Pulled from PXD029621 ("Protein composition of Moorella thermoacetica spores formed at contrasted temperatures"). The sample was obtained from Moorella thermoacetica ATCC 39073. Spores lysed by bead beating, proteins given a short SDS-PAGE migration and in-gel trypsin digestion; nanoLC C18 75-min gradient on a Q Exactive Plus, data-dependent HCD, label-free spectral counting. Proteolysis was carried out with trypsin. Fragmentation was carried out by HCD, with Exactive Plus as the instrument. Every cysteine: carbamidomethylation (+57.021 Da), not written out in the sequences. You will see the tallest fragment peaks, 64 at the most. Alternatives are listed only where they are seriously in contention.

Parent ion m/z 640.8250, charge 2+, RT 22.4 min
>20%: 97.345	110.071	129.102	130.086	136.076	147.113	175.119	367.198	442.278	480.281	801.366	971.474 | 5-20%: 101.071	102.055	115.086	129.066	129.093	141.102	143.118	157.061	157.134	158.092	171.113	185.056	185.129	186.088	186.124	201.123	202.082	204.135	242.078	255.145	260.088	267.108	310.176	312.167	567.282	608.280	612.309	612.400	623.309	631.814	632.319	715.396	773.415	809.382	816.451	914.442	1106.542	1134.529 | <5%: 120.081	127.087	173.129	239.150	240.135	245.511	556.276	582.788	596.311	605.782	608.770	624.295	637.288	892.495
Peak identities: 147.113: y1 +K, 310.176: y2 +Y, 367.198: y3 +G, 480.281: y4 +L, 801.366: b7, 914.442: b8 +L, 971.474: b9 +G, 1134.529: b10 +Y, 129.102: y1-18, 130.086: y1-17, 239.150: b2-17, 1106.542: a10, 631.814: parent-18^2, 143.118: internal LG-28, 171.113: internal LG, 101.071: imm(Q), 136.076: imm(Y), 632.319: parent-18^2+i
Best hit: VRQACADLGYK
Posterior probability: 0.90
Modified residues: only the fixed ones
Chemical formula: C54H89N17O17S
Precursor error: +0.9 ppm
Share of listed intensity explained: 55%
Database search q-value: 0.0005
Precursor neutral mass: 1279.635 Da
Stretches of unproven order: V1-D7